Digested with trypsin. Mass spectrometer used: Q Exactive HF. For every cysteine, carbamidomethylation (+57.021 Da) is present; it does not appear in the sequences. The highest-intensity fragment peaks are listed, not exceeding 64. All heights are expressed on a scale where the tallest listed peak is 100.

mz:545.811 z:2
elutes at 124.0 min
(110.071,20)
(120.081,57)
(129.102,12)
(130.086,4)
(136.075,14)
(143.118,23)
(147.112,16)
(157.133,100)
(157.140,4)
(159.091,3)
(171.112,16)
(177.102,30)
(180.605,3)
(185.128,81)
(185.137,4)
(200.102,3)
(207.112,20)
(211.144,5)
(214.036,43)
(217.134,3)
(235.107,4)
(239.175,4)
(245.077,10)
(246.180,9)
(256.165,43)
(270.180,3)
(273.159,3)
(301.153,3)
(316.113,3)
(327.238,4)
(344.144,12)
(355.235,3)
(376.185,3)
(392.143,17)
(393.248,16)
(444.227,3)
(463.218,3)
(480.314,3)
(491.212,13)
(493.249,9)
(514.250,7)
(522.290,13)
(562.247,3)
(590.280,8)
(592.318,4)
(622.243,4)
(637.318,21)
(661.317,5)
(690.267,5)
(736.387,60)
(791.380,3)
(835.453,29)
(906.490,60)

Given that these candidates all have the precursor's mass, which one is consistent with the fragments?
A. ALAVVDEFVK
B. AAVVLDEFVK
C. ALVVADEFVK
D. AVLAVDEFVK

The answer is A.

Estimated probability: 99%
Fragment ions:
* 120.081 = immonium F
* 129.102 = y(1)-H2O
* 130.086 = y(1)-NH3
* 143.118 = int AV-CO
* 147.112 = y(1)
* 157.133 = a(2)
* 171.112 = int AV
* 185.128 = b(2)
* 245.077 = int DE
* 246.180 = y(2)
* 256.165 = b(3)
* 270.180 = int AVV
* 327.238 = a(4)
* 344.144 = int VDE
* 355.235 = b(4)
* 376.185 = int EFV
* 392.143 = int DEF
* 393.248 = y(3)
* 491.212 = int VDEF
* 522.290 = y(4)
* 637.318 = y(5)
* 736.387 = y(6)
* 835.453 = y(7)
* 906.490 = y(8)